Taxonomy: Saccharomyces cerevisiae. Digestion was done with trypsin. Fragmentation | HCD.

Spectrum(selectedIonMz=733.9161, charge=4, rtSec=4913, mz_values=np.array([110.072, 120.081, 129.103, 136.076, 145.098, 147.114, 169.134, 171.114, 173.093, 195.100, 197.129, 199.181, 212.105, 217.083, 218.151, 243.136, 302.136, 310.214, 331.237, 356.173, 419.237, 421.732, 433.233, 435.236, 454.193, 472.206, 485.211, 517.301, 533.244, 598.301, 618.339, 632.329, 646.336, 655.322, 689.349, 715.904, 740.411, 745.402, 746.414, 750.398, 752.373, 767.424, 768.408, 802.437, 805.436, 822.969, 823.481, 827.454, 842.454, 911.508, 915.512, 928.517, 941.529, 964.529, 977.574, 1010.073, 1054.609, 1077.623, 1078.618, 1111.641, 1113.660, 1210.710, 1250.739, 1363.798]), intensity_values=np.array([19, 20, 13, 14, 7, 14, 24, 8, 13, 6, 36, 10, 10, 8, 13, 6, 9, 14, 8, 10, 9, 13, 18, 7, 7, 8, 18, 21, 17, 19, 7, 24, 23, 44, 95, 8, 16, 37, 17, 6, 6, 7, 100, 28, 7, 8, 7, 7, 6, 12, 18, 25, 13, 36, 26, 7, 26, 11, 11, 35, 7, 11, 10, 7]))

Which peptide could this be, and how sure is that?
1. AFHELGIPVIPNPSHIVPVLIGN(+0.98)ADLAK, high, 99%

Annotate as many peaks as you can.
147.114 → y_1
218.151 → y_2
331.237 → y_3
517.301 → y_5
632.329 → y_6
689.349 → y_7
802.437 → y_8
915.512 → y_9
1111.641 → y_11
1210.710 → y_12
822.969 → y_16²⁺
928.517 → y_18²⁺
356.173 → b_3
485.211 → b_4
598.301 → b_5
655.322 → b_6
768.408 → b_7
433.233 → b_8²⁺
964.529 → b_9
1077.623 → b_10
805.436 → b_15²⁺
911.508 → b_17²⁺
129.103 → y_1-H2O
750.398 → b_7-H2O
1113.660 → b_21-H2O²⁺
740.411 → a_7
169.134 → int(PV-CO)
171.114 → int(LG)
197.129 → int(PV)
212.105 → int(PN)
243.136 → int(EL)
310.214 → int(IPV)
435.236 → int(PSHI)
646.336 → int(PNPSHI)
110.072 → immonium H
120.081 → immonium F
1078.618 → b_10 13C